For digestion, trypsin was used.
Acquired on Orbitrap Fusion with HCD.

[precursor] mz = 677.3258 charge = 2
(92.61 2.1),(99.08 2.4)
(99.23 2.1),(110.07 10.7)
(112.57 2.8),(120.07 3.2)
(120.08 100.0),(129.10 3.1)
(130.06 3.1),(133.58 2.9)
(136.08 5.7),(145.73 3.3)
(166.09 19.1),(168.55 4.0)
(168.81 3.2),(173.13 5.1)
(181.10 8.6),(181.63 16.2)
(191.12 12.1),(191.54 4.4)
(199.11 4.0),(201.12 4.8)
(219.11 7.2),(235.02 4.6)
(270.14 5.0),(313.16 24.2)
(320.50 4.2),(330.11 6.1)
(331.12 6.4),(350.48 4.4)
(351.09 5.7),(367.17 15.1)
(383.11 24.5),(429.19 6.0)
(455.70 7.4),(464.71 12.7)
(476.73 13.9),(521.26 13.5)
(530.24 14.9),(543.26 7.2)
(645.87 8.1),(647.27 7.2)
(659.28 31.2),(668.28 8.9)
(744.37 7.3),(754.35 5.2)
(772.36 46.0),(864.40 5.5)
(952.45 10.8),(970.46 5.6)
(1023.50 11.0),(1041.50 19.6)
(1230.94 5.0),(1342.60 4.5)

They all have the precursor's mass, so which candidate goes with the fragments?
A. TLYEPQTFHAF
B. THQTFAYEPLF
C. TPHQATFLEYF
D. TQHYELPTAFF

D, that is, TQHYELPTAFF. For the b and y ions, the match counts are 2 for A, 2 for B, 2 for C and 9 for D.

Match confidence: very high, 99%
Ion assignments: 166.09 = y1, 313.16 = y2, 367.17 = b3, 530.24 = b4, 659.28 = b5, 772.36 = b6, 970.46 = b8, 1041.50 = b9, 521.26 = b9^2, 754.35 = b6-H2O, 952.45 = b8-H2O, 476.73 = b8-H2O^2, 1023.50 = b9-H2O, 744.37 = a6, 181.10 = internal-PT-H2O, 191.12 = internal-AF-CO, 199.11 = internal-PT, 219.11 = internal-AF, 270.14 = internal-PTA, 429.19 = internal-QHY, 543.26 = internal-HYEL, 110.07 = imm H, 120.08 = imm F, 136.08 = imm Y